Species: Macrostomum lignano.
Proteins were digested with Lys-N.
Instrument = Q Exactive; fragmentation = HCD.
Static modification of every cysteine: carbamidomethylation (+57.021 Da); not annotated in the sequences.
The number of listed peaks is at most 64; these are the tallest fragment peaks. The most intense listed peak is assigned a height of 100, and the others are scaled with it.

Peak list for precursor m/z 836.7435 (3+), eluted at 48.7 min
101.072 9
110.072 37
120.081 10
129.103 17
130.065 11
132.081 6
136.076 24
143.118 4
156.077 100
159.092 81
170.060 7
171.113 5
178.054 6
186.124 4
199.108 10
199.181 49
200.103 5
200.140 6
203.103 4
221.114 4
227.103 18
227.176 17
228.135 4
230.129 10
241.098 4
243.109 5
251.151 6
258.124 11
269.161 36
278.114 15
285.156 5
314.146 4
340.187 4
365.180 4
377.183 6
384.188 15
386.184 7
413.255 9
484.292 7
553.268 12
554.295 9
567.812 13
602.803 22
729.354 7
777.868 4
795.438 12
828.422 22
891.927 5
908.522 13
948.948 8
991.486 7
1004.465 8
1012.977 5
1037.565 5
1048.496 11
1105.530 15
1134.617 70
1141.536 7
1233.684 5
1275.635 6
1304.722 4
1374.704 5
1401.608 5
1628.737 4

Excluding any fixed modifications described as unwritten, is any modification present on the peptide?
No reportable modification.

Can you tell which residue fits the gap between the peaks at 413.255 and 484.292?
Gap 71.037: alanine (A), residue mass 71.037.

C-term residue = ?
H = histidine.

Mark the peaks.
156.077 y1, 269.161 y2, 384.188 y3, 554.295 y5, 777.868 y13^2+, 891.927 y15^2+, 948.948 y16^2+, 1012.977 y17^2+, 1048.496 y18^2+, 1141.536 y19^2+, 227.176 b2, 413.255 b3, 484.292 b4, 251.151 y2-H2O, 1004.465 y17-NH3^2+, 199.181 a2, 143.118 GI-CO internal, 171.113 GI internal, 200.103 AQ internal, 200.140 NI-CO internal, 228.135 NI internal, 230.129 WA-CO internal, 243.109 QN internal, 258.124 WA internal, 314.146 AQN internal, 386.184 WAQ internal, 101.072 imm Q, 110.072 imm H, 159.092 imm W

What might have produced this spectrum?
LIWAQNIDENNRATWEGIDIH
Conf.: strong

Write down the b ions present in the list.
b2, b3 and b4.